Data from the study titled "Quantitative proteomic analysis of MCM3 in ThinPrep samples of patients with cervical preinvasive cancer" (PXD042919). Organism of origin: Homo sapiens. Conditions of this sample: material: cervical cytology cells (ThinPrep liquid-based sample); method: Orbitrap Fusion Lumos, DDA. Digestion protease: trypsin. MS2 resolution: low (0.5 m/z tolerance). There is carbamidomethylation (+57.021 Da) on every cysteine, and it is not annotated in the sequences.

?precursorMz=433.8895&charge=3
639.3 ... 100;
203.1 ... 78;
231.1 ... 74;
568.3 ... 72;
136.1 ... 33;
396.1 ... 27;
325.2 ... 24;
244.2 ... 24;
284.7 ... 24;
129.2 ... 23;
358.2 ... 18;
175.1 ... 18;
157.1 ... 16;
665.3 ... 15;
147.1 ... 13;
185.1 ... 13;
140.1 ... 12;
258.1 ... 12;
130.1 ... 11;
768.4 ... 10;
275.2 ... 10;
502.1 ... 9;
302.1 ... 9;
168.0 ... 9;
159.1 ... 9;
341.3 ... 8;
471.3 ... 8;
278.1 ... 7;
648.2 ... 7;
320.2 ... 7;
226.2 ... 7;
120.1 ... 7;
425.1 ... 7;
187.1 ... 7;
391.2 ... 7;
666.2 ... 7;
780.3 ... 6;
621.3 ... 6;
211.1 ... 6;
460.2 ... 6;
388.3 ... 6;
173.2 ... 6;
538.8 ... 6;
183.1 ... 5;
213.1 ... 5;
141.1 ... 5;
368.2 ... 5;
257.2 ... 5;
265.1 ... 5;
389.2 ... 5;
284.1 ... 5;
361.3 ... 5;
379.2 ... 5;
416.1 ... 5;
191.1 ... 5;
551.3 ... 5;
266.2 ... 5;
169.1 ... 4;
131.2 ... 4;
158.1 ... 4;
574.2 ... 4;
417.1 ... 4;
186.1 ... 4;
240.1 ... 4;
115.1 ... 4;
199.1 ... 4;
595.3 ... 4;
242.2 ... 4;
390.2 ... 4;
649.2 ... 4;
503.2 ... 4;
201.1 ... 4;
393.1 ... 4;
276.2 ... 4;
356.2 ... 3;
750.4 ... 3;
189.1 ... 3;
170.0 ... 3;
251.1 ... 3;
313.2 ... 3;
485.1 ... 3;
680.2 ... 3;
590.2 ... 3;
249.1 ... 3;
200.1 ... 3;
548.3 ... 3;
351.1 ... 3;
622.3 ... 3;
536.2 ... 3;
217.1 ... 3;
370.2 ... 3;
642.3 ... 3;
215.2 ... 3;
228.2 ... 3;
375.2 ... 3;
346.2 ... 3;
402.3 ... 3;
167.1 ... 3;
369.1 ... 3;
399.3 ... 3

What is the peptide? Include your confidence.
  QAAAEPAEAKEGK [good]

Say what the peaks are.
y1 147.1; y4(2+) 231.1; b3(2+) 136.1; b5 471.3; b6 568.3; b6(2+) 284.7; b7 639.3; b8 768.4; y1-H2O 129.2; b4-NH3 325.2

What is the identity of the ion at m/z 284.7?
m/z: 284.7 | Ion: b6(2+) | Description: the first 6 residues (QAAAEP), charge 2+

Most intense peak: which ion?
For m/z 639.3, the assignment is b7: the first 7 residues (QAAAEPA), charge 1+.